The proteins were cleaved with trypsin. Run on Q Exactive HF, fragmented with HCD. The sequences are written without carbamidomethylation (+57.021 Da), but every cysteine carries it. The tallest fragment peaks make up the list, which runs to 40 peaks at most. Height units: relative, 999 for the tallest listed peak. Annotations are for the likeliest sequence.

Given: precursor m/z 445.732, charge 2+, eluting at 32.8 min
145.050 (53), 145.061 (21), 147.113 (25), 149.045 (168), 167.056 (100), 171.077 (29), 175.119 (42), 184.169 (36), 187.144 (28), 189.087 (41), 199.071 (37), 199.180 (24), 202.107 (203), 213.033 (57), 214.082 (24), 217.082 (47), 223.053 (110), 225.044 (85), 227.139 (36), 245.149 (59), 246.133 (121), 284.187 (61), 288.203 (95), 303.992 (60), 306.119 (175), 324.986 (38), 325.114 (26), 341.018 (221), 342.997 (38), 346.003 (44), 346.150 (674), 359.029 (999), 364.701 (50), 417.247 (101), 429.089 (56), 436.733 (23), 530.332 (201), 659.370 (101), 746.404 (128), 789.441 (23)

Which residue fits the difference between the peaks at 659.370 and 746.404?
The distance between the peaks is 87.034, which fits the residue mass of serine (S), 87.032.

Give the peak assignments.
175.119 -> y1 +R; 288.203 -> y2 +L; 417.247 -> y3 +E; 530.332 -> y4 +L; 659.370 -> y5 +E; 746.404 -> y6 +S; 145.061 -> b2 +GS; 364.701 -> y6-H2O++; 214.082 -> b3-H2O; 436.733 -> prec-H2O++

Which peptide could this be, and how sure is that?
GSSELELR
Confidence: very high, 99%